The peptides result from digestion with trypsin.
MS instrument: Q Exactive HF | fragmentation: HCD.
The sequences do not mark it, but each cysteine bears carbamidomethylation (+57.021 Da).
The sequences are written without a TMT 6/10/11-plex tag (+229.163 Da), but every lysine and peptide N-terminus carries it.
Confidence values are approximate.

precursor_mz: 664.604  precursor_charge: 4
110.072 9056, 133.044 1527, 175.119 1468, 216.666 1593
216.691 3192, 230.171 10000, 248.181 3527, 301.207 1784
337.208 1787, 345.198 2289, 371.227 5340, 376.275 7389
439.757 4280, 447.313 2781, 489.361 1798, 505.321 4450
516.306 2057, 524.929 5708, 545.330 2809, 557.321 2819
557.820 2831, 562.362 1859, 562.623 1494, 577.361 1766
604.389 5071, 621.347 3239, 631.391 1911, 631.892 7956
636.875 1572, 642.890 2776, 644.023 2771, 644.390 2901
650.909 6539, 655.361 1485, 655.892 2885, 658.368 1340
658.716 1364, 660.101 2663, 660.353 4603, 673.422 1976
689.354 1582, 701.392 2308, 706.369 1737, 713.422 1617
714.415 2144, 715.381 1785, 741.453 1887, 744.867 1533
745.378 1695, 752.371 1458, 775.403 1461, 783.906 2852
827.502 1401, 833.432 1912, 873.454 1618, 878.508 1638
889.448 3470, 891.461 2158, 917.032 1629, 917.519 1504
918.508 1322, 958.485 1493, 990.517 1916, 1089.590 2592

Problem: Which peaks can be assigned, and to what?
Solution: {"tag ion": 230.171, "Imm-H": 110.072, "y1": 376.275, "y4^2": 371.227, "y3": 604.389, "prec-17^4": 660.353, "y2": 505.321, "y5^2": 439.757, "b14^2": 889.448, "b4": 644.390, "y11^2": 783.906, "b3": 545.330, "prec-18^4": 660.101, "b8": 1089.590, "b6": 891.461, "b7": 990.517, "y12^2": 833.432, "y4": 741.453, "y10^2": 715.381, "b1": 301.207, "y10-18^2": 706.369, "y5": 878.508, "b6-18": 873.454, "Imm-C(cam)": 133.044, "y11-17^2": 775.403}

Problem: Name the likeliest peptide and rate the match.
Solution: APFVCSVVHEGLHN(+0.98)HHVEK (confidence 0.90)

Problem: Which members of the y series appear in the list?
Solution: y1, y2, y3, y4, y5, y10, y11 and y12.

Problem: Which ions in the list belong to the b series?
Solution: b1, b3, b4, b6, b7, b8 and b14.